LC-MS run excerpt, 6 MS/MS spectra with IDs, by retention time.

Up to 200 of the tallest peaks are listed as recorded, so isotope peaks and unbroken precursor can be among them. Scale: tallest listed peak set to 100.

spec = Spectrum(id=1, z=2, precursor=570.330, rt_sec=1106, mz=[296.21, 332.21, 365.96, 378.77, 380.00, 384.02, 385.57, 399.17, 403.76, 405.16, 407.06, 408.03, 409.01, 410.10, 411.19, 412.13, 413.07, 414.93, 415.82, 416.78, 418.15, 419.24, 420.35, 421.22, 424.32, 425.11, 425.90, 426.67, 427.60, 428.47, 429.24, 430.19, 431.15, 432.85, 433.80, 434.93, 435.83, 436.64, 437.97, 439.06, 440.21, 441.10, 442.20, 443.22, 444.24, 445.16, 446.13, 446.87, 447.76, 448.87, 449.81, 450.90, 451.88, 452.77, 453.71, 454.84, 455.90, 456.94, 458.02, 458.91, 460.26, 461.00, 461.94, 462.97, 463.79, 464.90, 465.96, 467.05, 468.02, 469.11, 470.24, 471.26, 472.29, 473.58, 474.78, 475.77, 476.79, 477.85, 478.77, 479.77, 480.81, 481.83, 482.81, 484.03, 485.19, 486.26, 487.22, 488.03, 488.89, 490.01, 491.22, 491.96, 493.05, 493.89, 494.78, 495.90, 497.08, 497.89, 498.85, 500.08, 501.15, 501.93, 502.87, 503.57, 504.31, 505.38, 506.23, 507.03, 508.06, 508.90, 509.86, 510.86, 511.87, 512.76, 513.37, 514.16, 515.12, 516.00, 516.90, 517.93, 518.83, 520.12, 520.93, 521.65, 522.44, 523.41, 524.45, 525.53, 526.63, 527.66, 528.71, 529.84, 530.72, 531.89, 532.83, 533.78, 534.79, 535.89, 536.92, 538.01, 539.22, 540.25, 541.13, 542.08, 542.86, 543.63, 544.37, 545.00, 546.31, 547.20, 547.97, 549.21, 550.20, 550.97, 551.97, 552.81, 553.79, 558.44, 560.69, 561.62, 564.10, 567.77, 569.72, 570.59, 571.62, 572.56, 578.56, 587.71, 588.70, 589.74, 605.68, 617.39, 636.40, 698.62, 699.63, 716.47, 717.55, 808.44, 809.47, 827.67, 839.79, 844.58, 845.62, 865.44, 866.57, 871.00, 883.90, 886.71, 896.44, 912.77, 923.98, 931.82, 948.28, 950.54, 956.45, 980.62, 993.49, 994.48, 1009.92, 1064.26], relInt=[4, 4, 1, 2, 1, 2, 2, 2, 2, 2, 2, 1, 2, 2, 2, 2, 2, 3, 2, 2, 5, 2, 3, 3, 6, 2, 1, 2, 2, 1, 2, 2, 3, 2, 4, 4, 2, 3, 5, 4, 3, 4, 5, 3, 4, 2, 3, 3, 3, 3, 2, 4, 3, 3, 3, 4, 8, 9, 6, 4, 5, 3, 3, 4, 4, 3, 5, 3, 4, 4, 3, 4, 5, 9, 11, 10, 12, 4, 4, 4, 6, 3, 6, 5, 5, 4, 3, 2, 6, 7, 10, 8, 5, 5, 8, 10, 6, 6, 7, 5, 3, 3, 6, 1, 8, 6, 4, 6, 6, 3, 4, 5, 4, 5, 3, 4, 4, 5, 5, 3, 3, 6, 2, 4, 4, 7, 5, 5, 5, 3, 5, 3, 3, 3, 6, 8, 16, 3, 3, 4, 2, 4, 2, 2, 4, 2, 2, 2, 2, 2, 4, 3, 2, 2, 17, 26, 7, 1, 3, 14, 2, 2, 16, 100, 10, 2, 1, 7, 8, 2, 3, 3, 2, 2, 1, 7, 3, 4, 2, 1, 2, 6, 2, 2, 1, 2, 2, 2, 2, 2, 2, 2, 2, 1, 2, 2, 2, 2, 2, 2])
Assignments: 332.21 = y3, 504.31 = y5, 617.39 = y6, 716.47 = y7, 844.58 = y8, 491.22 = y9(2+), 296.21 = b3, 424.32 = b4, 523.41 = b5, 636.40 = b6, 808.44 = b8, 865.44 = b9, 993.49 = b10, 429.24 = y4-H2O, 561.62 = prec-H2O(2+), 717.55 = y7 iso1, 809.47 = b8 iso1, 845.62 = y8 iso1, 866.57 = b9 iso1
Suggested sequence: TGHKVLGDGKK - 0.99
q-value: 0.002
Residues whose order the peaks leave open: T1-G2, G7-D8

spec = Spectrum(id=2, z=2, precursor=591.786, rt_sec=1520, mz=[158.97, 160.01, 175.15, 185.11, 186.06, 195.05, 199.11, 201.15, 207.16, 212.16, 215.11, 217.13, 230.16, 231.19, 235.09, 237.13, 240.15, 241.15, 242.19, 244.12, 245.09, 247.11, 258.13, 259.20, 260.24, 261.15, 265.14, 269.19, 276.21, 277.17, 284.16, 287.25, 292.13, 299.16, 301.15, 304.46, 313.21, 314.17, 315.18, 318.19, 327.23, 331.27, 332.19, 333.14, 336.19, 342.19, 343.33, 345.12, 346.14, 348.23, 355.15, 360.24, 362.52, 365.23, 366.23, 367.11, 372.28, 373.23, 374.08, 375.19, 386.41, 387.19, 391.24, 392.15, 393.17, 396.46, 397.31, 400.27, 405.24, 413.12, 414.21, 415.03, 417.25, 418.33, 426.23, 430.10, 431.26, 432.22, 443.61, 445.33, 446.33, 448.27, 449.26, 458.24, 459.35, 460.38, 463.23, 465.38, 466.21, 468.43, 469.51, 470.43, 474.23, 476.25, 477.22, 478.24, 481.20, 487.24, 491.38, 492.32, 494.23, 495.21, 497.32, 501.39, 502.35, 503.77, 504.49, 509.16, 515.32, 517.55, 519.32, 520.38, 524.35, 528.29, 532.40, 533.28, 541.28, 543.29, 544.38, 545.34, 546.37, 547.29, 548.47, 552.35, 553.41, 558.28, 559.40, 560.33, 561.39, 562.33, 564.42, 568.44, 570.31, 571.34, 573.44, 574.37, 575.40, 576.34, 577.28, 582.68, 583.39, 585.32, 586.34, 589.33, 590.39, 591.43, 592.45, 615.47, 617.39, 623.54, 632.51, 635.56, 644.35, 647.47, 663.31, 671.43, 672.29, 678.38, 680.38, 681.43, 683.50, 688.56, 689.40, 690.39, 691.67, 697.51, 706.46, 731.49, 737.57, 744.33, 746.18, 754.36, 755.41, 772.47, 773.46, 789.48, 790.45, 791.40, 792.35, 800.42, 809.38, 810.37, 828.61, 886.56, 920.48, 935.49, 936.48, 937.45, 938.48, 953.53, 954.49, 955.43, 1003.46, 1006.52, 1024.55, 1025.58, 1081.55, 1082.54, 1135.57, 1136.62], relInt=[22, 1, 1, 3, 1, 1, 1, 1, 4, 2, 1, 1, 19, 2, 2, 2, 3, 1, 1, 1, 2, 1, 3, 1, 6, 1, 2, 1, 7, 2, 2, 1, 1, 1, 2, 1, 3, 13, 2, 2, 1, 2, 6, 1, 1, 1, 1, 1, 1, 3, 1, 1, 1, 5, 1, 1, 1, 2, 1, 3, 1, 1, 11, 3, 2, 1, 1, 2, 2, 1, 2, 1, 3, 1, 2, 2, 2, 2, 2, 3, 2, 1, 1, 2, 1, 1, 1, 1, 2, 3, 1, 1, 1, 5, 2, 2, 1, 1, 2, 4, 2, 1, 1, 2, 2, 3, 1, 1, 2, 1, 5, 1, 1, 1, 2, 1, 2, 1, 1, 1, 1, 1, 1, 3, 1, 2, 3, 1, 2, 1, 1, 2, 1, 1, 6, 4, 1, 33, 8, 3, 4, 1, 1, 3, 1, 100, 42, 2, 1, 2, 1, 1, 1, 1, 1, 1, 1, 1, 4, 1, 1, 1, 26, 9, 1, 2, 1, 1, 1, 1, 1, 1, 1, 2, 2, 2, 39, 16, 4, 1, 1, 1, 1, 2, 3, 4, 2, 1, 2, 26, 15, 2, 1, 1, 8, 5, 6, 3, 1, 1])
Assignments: 276.21 = y2, 391.24 = y3, 519.32 = y4, 576.34 = y5, 689.40 = y6, 790.45 = y7, 953.53 = y8, 1024.55 = y9, 1081.55 = y10, 158.97 = b2, 230.16 = b3, 494.23 = b5, 671.43 = y6-H2O, 772.47 = y7-H2O, 935.49 = y8-H2O, 503.77 = y9-H2O(2+), 212.16 = b3-H2O, 375.19 = b4-H2O, 476.25 = b5-H2O, 589.33 = b6-H2O, 365.23 = a4, 392.15 = y3 iso1, 477.22 = b5-H2O iso1, 520.38 = y4 iso1, 577.28 = y5 iso1, 690.39 = y6 iso1, 791.40 = y7 iso1, 954.49 = y8 iso1, 1025.58 = y9 iso1, 1082.54 = y10 iso1
Suggested sequence: TGAYTIGQDEK - 0.99
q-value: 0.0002
Residues whose order the peaks leave open: E10-K11

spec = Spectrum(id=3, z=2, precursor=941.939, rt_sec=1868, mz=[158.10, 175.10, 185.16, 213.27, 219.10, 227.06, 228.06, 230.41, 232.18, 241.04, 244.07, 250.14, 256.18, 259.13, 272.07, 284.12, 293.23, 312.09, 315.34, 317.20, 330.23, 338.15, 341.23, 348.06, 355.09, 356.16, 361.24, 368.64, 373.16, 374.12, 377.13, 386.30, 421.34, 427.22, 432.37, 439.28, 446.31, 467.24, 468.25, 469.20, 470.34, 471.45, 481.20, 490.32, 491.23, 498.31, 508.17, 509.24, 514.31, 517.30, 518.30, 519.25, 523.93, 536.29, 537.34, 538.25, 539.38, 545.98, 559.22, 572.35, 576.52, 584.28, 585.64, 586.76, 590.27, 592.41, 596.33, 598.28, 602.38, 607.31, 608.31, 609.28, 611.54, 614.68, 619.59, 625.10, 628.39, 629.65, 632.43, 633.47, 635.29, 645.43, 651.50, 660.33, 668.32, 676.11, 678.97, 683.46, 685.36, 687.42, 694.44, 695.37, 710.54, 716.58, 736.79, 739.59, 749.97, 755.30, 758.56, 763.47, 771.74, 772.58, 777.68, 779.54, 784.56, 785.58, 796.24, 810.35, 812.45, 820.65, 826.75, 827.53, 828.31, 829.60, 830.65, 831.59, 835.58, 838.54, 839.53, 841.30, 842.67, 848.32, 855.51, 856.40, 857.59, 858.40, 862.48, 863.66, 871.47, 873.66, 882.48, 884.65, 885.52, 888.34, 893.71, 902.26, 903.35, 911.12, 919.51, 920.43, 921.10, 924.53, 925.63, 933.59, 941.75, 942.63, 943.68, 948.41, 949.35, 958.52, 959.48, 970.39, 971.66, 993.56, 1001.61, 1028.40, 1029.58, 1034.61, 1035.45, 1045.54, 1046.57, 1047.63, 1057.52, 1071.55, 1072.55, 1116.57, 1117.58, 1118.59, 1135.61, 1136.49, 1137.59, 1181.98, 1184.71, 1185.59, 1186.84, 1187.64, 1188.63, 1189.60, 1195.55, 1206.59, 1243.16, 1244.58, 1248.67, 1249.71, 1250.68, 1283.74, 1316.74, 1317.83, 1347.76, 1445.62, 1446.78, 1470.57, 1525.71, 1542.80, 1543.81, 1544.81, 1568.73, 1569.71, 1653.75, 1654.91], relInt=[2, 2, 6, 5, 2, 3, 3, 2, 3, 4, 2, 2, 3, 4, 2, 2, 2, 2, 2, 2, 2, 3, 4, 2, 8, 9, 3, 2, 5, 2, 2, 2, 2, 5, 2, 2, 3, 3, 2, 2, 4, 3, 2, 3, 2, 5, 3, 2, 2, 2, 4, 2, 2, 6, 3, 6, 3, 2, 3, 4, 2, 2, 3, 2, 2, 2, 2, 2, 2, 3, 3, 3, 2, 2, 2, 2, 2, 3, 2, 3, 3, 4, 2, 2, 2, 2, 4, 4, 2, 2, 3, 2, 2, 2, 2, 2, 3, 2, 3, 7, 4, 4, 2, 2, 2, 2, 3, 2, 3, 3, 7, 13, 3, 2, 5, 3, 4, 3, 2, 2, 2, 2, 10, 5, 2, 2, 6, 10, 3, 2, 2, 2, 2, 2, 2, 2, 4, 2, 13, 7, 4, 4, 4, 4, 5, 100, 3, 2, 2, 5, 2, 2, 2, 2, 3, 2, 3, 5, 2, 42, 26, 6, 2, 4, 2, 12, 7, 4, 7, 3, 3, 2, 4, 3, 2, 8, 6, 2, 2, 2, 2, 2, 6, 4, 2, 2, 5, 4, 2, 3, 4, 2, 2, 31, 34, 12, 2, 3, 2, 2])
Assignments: 694.44 = y6, 919.51 = y8, 1034.61 = y9, 1135.61 = y10, 1248.67 = y11, 259.13 = b2, 373.16 = b3, 635.29 = b5, 241.04 = b2-H2O, 355.09 = b3-H2O, 356.16 = b3-NH3, 920.43 = y8 iso1, 1035.45 = y9 iso1, 1136.49 = y10 iso1, 1249.71 = y11 iso1
Suggested sequence: EENYVITDPQSAEM[Oxidation]IK - 0.90
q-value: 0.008
Residues whose order the peaks leave open: Y4-V5, P9-Q10, S11-K16

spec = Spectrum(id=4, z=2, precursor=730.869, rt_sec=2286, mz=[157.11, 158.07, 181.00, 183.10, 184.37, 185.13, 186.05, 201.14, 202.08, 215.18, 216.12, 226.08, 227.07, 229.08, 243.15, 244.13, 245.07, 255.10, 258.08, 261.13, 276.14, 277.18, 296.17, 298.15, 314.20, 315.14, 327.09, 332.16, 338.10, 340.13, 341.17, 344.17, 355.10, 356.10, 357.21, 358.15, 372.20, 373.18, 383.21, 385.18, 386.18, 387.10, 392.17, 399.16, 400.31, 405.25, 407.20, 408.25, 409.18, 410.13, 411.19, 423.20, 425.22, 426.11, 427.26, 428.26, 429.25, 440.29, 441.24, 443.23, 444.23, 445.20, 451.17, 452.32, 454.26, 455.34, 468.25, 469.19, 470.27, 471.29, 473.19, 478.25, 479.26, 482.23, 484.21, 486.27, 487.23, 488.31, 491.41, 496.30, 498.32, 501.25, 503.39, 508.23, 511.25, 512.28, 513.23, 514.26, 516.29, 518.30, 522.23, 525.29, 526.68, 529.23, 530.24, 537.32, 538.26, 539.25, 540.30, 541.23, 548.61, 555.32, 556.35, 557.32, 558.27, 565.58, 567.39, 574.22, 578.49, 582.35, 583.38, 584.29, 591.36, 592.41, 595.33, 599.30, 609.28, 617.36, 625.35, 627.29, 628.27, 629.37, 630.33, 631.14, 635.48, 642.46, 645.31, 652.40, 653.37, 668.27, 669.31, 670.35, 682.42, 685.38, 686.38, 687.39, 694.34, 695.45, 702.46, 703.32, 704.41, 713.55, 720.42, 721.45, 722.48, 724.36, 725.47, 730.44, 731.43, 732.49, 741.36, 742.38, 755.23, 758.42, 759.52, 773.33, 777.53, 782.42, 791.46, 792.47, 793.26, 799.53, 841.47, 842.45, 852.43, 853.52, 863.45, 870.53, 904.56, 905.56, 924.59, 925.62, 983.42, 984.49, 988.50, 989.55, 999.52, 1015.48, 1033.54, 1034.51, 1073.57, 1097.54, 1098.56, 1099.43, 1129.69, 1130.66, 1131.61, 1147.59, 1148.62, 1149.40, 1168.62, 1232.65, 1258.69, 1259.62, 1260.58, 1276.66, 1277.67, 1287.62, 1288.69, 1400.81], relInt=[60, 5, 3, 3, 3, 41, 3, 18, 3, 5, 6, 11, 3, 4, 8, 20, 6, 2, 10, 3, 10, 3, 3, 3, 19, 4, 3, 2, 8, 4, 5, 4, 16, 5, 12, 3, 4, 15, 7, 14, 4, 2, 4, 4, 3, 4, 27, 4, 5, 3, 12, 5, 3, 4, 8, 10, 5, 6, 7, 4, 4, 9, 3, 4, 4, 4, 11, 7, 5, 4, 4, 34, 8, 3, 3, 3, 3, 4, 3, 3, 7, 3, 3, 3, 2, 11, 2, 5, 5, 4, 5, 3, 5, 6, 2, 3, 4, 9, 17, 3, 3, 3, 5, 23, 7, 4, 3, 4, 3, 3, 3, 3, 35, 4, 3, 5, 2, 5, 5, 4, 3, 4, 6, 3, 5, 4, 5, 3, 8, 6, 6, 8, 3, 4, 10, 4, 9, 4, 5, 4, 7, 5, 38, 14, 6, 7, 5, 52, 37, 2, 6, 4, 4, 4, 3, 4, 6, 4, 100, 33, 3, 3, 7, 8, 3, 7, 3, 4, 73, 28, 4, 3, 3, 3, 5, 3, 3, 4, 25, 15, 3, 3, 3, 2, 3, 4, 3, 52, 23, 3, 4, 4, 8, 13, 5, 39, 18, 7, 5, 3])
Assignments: 276.14 = y2, 407.20 = y3, 478.25 = y4, 591.36 = y5, 720.42 = y6, 791.46 = y7, 904.56 = y8, 1033.54 = y9, 1147.59 = y10, 1276.66 = y11, 185.13 = b2, 314.20 = b3, 428.26 = b4, 557.32 = b5, 670.35 = b6, 741.36 = b7, 870.53 = b8, 258.08 = y2-H2O, 1258.69 = y11-H2O, 1259.62 = y11-NH3, 686.38 = y12-H2O(2+), 296.17 = b3-H2O, 411.19 = b4-NH3, 539.25 = b5-H2O, 540.30 = b5-NH3, 652.40 = b6-H2O, 653.37 = b6-NH3, 724.36 = b7-NH3, 852.43 = b8-H2O, 1168.62 = b11-NH3, 157.11 = a2, 408.25 = y3 iso1, 479.26 = y4 iso1, 541.23 = b5-NH3 iso1, 558.27 = b5 iso1, 592.41 = y5 iso1, 721.45 = y6 iso1, 742.38 = b7 iso1, 792.47 = y7 iso1, 905.56 = y8 iso1, 1034.51 = y9 iso1, 1148.62 = y10 iso1, 1260.58 = y11-NH3 iso1, 1277.67 = y11 iso1
Suggested sequence: ALENELAELAMEK - 0.99
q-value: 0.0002
Residues whose order the peaks leave open: A1-L2, E12-K13

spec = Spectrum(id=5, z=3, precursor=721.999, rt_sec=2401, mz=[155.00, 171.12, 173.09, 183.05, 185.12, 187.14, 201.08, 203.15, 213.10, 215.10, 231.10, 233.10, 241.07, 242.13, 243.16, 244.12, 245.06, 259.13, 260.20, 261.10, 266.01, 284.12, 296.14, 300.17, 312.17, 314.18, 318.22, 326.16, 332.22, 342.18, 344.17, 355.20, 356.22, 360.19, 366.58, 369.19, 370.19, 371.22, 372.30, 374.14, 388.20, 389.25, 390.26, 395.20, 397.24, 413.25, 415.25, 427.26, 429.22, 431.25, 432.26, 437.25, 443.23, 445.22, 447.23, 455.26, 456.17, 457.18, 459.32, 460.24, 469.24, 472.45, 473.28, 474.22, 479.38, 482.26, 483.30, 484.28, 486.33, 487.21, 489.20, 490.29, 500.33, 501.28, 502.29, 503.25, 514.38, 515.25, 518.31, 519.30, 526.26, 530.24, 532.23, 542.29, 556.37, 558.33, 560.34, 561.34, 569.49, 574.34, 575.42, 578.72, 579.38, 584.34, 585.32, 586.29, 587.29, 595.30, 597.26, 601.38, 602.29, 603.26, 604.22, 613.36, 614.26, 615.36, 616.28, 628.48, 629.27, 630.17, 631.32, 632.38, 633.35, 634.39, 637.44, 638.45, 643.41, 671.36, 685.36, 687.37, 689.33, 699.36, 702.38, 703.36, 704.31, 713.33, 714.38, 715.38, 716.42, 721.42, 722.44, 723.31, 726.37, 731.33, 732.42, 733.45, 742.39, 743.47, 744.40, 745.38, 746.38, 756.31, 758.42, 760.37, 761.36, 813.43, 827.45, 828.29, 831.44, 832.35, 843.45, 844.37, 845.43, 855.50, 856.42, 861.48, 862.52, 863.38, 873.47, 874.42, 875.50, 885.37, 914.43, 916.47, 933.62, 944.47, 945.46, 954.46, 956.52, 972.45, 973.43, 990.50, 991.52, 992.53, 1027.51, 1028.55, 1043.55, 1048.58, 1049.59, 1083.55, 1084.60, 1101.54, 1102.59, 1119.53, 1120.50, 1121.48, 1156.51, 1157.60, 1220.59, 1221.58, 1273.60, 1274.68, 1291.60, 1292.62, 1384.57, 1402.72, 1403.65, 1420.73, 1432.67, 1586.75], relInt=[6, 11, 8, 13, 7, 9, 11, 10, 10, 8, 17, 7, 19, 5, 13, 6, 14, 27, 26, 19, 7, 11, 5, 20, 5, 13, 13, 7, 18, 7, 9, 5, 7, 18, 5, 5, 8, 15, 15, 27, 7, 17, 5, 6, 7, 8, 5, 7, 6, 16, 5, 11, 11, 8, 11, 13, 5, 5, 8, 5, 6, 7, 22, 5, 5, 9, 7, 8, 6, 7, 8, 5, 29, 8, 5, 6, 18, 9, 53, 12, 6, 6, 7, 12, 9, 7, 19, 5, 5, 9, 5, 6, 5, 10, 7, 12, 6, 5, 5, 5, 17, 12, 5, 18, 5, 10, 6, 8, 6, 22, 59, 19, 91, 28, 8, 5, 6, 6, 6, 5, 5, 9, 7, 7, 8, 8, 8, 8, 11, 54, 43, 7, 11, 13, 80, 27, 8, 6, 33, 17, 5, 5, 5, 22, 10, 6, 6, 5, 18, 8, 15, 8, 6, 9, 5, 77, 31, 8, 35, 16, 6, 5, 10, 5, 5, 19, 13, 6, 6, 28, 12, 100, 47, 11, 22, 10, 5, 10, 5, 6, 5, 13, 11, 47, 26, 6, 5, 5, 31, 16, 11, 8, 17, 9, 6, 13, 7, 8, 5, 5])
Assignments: 260.20 = y2, 389.25 = y3, 518.31 = y4, 633.35 = y5, 732.42 = y6, 861.48 = y7, 990.50 = y8, 1119.53 = y9, 1220.59 = y10, 1291.60 = y11, 1420.73 = y12, 171.12 = b2, 300.17 = b3, 431.25 = b4, 631.32 = b6, 744.40 = b7, 873.47 = b8, 944.47 = b9, 1432.67 = b13, 243.16 = y2-NH3, 371.22 = y3-H2O, 500.33 = y4-H2O, 615.36 = y5-H2O, 714.38 = y6-H2O, 843.45 = y7-H2O, 972.45 = y8-H2O, 413.25 = b4-H2O, 542.29 = b5-H2O, 726.37 = b7-H2O, 1027.51 = b10-H2O, 1156.51 = b11-H2O, 560.34 = b5 or y9(2+), 390.26 = y3 iso1, 432.26 = b4 iso1, 519.30 = y4 iso1, 632.38 = b6 iso1, 634.39 = y5 iso1, 733.45 = y6 iso1, 745.38 = b7 iso1, 844.37 = y7-H2O iso1, 862.52 = y7 iso1, 874.42 = b8 iso1, 945.46 = b9 iso1, 991.52 = y8 iso1, 1028.55 = b10-H2O iso1, 1120.50 = y9 iso1, 1157.60 = b11-H2O iso1, 1221.58 = y10 iso1, 1292.62 = y11 iso1
Suggested sequence: IGEMEALEATEEEVDEEIK - 0.99
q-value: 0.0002
Residues whose order the peaks leave open: I1-G2, E5-A6, I18-K19

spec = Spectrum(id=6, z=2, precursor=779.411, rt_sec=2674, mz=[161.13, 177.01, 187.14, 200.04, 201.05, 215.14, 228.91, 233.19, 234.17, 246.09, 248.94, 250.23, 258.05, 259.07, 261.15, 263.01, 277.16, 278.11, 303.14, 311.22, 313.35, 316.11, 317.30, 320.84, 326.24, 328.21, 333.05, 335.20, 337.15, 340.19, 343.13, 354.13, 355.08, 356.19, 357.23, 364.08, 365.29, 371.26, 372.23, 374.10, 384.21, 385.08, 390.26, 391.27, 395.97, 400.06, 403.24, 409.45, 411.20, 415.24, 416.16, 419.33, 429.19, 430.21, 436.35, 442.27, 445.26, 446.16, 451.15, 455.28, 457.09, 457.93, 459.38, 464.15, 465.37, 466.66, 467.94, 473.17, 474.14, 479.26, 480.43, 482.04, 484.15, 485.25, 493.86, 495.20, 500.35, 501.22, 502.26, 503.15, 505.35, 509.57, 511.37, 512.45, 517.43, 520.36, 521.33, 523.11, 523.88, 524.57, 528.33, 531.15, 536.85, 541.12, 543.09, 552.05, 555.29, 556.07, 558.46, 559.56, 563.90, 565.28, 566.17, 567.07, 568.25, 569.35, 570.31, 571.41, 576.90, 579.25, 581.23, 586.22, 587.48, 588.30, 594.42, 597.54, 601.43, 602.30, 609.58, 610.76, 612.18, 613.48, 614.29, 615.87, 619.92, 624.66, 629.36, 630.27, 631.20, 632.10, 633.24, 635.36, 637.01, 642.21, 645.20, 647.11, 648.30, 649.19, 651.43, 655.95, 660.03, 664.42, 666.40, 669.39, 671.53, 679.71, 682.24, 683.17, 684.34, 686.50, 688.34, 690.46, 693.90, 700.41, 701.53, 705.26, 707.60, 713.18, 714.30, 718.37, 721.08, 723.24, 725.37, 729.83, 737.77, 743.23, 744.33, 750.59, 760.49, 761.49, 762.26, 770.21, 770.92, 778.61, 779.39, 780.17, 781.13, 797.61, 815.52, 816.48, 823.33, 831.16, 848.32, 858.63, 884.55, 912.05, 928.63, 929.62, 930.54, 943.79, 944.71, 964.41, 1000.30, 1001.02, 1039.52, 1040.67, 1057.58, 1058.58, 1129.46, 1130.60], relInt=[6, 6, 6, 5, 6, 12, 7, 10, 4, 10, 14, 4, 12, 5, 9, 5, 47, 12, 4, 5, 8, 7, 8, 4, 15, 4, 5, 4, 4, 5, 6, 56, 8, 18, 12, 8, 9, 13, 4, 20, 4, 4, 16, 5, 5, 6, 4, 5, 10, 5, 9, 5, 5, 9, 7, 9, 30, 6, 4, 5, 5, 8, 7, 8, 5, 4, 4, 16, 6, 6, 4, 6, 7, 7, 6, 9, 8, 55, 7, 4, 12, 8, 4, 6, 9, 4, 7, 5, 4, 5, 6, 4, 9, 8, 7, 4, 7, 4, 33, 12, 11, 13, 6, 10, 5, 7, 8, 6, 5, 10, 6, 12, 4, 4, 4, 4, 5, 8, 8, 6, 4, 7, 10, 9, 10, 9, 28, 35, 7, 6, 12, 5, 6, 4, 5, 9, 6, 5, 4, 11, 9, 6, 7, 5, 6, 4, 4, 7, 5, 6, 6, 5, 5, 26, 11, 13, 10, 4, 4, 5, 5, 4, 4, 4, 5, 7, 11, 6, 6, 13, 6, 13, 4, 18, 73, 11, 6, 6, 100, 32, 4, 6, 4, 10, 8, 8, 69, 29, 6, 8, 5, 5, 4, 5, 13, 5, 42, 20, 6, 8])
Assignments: 246.09 = y2, 374.10 = y3, 445.26 = y4, 558.46 = y5, 629.36 = y6, 700.41 = y7, 815.52 = y8, 928.63 = y9, 1057.58 = y10, 354.13 = b3, 501.22 = b4, 630.27 = b5, 356.19 = y3-H2O, 1039.52 = y10-H2O, 337.15 = b3-NH3, 484.15 = b4-NH3, 725.37 = b6-H2O, 326.24 = a3, 473.17 = a4, 602.30 = a5, 355.08 = b3 iso1, 446.16 = y4 iso1, 502.26 = b4 iso1, 559.56 = y5 iso1, 631.20 = b5 iso1, 701.53 = y7 iso1, 816.48 = y8 iso1, 929.62 = y9 iso1, 1040.67 = y10-H2O iso1, 1058.58 = y10 iso1
Suggested sequence: [Gln->pyro-Glu]-QELFEIDAAIAQVK - 0.99
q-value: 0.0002
Residues whose order the peaks leave open: Q1-L3, V13-K14

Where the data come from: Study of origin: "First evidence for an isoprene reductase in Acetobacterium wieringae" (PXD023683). An anaerobic enrichment culture dominated by Acetobacterium wieringae (with a minor Comamonas sp.) was grown on H2/bicarbonate with or without isoprene to find proteins involved in isoprene reduction to methylbutene. Label-free comparative metaproteomics of replicate cultures from both conditions was combined with metagenome-assembled genomes. Conditions of this sample: organism: enrichment culture (Acetobacterium wieringae and Comamonas sp.); material: cells; medium: H2/bicarbonate minimal medium; treatment: no isoprene; time: 10 days. Protease: trypsin. Tandem mass spectra were obtained on Orbitrap Fusion Lumos by means of HCD fragmentation. Fragments were measured at unit resolution, so match them within 0.5 m/z.